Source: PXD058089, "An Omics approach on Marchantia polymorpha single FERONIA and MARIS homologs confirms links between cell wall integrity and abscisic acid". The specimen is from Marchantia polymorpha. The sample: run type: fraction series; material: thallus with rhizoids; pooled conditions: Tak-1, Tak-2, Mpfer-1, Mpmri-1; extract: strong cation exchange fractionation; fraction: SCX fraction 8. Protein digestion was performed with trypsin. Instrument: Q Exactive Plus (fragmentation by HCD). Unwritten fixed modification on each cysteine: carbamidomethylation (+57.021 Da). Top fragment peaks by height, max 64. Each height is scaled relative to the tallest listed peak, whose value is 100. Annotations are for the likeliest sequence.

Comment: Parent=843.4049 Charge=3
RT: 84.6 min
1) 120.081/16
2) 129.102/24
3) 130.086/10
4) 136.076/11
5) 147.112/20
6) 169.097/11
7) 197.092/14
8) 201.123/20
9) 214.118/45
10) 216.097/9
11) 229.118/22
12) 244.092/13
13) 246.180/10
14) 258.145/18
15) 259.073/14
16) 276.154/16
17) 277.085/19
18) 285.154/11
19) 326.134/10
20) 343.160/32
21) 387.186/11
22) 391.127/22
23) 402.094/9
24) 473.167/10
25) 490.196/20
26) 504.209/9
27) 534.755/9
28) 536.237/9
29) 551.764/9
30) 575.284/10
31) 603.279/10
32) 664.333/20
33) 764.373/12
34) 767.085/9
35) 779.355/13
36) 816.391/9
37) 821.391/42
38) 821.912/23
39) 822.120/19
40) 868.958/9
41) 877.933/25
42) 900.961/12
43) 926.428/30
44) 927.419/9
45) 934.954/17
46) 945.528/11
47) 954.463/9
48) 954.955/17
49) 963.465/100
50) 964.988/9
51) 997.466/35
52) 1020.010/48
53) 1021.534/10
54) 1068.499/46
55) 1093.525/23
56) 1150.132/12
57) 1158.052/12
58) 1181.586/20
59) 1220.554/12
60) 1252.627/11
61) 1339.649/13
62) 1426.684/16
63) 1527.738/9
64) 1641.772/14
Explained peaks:
m/z 147.112: y1 +K
m/z 276.154: y2 +E
m/z 536.237: y4 +ME
m/z 664.333: y5 +K
m/z 779.355: y6 +D
m/z 926.428: y7 +F
m/z 997.466: y8 +A
m/z 1068.499: y9 +A
m/z 534.755: y9++
m/z 1181.586: y10 +L
m/z 1252.627: y11 +A
m/z 1339.649: y12 +S
m/z 1426.684: y13 +S
m/z 1527.738: y14 +T
m/z 764.373: y14++
m/z 1641.772: y15 +N
m/z 821.391: y15++
m/z 877.933: y16++ +I
m/z 934.954: y17++ +N
m/z 963.465: y18++ +G
m/z 1020.010: y19++ +L
m/z 1093.525: y20++ +M[+15.9949]
m/z 1158.052: y21++ +E
m/z 214.118: b2 +VN
m/z 343.160: b3 +E
m/z 490.196: b4 +M[+15.9949]
m/z 603.279: b5 +L
m/z 129.102: y1-H2O
m/z 130.086: y1-NH3
m/z 258.145: y2-H2O
m/z 387.186: y3-H2O
m/z 954.463: y18-H2O++
m/z 954.955: y18-NH3++
m/z 197.092: b2-NH3
m/z 326.134: b3-NH3
m/z 473.167: b4-NH3
m/z 575.284: a5
m/z 216.097: NT internal
m/z 244.092: NE internal
m/z 259.073: EM[+15.9949]-H2O internal
m/z 277.085: EM[+15.9949] internal
m/z 285.154: LGN internal
m/z 391.127: NEM[+15.9949] internal
m/z 504.209: NEM[+15.9949]L internal
m/z 120.081: imm F
Sequence: VNEM[+15.9949]LGNINTSSALAAFDKMEEK, 99%
Mods: oxidation on M4 | Matched intensity: 79% | Bonds covered: 20 of 22 | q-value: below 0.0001 | Order not shown by the fragments: V1-N2, M20-E21